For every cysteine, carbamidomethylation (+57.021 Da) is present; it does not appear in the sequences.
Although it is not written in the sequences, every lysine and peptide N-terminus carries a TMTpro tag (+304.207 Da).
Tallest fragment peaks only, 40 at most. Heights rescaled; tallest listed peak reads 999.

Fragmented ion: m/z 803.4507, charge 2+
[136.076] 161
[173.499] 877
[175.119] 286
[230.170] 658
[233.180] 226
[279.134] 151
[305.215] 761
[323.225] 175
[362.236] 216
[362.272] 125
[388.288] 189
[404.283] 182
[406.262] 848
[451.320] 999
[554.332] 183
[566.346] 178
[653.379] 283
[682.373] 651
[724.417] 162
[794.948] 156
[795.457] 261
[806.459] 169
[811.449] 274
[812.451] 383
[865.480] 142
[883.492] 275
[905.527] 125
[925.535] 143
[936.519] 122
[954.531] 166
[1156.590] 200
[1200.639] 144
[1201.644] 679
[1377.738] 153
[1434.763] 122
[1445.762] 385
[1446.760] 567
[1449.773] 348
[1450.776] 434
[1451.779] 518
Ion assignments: y1 +K (451.320); y2 +D (566.346); y3 +S (653.379); y4 +A (724.417); y5 +S (811.449); y8 +FEI (1200.639); b1 +T (406.262); b3 +FE (682.373); b4 +I (795.457); intact tag (305.215)
Peptide: TFEISASDK - 99%
Monoisotopic mass: 1604.8907 Da
Matched intensity: 35%
Source protein: Switching B-cell complex subunit SWAP70 (Swap70, D3ZRE7)
Position in protein: 319-327

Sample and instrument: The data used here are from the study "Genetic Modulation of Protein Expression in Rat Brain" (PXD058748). Derived from Rattus norvegicus. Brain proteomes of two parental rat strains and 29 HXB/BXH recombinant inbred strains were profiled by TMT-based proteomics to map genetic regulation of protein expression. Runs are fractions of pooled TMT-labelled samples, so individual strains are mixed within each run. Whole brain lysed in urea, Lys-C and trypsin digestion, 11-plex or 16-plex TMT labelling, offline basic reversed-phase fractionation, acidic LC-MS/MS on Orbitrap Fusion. Recorded for this sample: material: whole brain. Digestion was done with trypsin. Instrument and fragmentation method: Orbitrap Fusion, HCD.